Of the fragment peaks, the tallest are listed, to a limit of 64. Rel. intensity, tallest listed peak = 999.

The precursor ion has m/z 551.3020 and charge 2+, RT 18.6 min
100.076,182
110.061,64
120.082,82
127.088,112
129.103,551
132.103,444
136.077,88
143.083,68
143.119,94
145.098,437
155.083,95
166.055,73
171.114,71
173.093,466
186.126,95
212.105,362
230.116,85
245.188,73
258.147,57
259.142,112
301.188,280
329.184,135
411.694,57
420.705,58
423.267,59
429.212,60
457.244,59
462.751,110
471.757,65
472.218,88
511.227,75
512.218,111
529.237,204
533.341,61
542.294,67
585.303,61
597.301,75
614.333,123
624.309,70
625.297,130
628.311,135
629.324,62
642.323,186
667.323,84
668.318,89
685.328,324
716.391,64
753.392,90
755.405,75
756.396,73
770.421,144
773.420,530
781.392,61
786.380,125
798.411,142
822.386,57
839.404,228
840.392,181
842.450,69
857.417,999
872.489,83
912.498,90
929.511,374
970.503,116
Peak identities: 132.10 y1+, 245.19 y2+, 773.42 y8+, 872.49 y9+, 929.51 y10+, 173.09 b2+, 230.12 b3+, 329.18 b4+, 629.32 b7+, 857.42 b10+, 429.21 b10++, 970.50 b11+, 755.41 y8-H2O+, 756.40 y8-NH3+, 155.08 b2-H2O+, 212.11 b3-H2O+, 839.40 b10-H2O+, 840.39 b10-NH3+, 145.10 a2+, 301.19 a4+, 542.29 parent-H2O++, 143.12 int(GI-CO), 171.11 int(GI), 186.13 int(GK), 258.15 int(TGV)
Call: ATGVGKDGNGIL (99%)
Modified residues: none
Chemical formula: C46H80N14O17
Precursor error: +6.2 ppm
Backbone bonds with an ion: 6 of 11
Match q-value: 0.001
Neutral mass: 1100.589 Da
Order not fixed by the main ion series: A1-T2, G5-D7, G8-G10

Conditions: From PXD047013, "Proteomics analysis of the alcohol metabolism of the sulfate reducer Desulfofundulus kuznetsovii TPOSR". Derived from Desulfofundulus sp. TPOSR. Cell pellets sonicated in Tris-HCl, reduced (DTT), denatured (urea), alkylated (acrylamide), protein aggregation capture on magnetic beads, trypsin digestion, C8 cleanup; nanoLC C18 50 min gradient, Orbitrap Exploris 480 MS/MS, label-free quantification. Sample details: strain: TPOSR (DSM 110707); genome: GCF_011393055.1; material: cells; treatment: methanol (20 mM) as electron donor; time: mid-exponential phase. Proteins were proteolysed with trypsin. Acquisition: HCD on Orbitrap Exploris 480.